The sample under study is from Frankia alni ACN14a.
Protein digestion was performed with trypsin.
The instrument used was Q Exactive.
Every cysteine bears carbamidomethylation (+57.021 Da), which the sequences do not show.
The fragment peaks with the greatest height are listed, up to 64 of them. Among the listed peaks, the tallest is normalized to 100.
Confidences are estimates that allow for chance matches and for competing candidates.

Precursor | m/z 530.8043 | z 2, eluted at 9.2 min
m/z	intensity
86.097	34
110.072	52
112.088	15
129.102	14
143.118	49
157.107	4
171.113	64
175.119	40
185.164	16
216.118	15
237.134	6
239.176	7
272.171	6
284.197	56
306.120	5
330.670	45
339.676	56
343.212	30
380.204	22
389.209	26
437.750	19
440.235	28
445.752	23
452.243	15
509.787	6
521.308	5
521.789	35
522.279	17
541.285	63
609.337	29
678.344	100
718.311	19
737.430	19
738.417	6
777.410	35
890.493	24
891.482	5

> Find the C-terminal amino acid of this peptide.
Arginine, written R.

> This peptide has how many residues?
Residue count: 10.

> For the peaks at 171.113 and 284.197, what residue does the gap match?
The interval measures 113.084 and matches leucine or isoleucine (L/I), residue mass 113.084.

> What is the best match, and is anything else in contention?
AVLVHTGHAR
ID confidence: 99%

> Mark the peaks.
immonium L/I at 86.10 | immonium H at 110.07 | immonium R-NH3 at 112.09 | a2 at 143.12 | y1-H2O at 157.11 | b2 at 171.11 | y1 at 175.12 | VH internal at 237.13 | b3 at 284.20 | y6-H2O 2+ at 330.67 | y6 2+ at 339.68 | y7-H2O 2+ at 380.20 | y7 2+ at 389.21 | y4 at 440.24 | y8 2+ at 445.75 | y5 at 541.29 | y6 at 678.34 | y7 at 777.41 | y8 at 890.49

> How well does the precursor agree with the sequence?
Calculated m/z 530.8042 implies an error of +0.3 ppm.

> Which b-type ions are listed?
b2 and b3.

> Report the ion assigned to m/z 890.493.
The ion y8 accounts for m/z 890.493: the last 8 residues (LVHTGHAR), charge 1+.